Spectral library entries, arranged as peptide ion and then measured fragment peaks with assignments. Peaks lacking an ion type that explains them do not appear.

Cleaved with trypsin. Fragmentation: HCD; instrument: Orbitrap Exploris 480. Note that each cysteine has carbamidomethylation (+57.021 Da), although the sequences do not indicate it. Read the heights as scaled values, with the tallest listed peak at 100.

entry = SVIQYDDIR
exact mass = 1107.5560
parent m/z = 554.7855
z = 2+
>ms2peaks
136.074 (Intensität 33) [imm Y]
159.110 (Intensität 100) [a2]
175.116 (Intensität 26) [y1]
187.105 (Intensität 60) [b2]
288.200 (Intensität 75) [y2]
518.257 (Intensität 28) [y4]
681.308 (Intensität 65) [y5]
792.340 (Intensität 30) [y6-NH3]
809.368 (Intensität 58) [y6]
922.452 (Intensität 51) [y7]
Est. probability: 0.99

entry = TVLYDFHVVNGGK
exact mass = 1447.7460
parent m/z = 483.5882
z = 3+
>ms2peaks
120.079 (Intensität 13) [imm F]
129.100 (Intensität 16) [y1-H2O]
136.074 (Intensität 33) [imm Y]
173.126 (Intensität 100) [a2]
201.121 (Intensität 15) [b2]
261.156 (Intensität 27) [y3]
429.229 (Intensität 11) [y8 2+]
486.743 (Intensität 8) [y9 2+]
568.273 (Intensität 19) [y10 2+]
710.388 (Intensität 12) [y7]
Est. probability: 0.99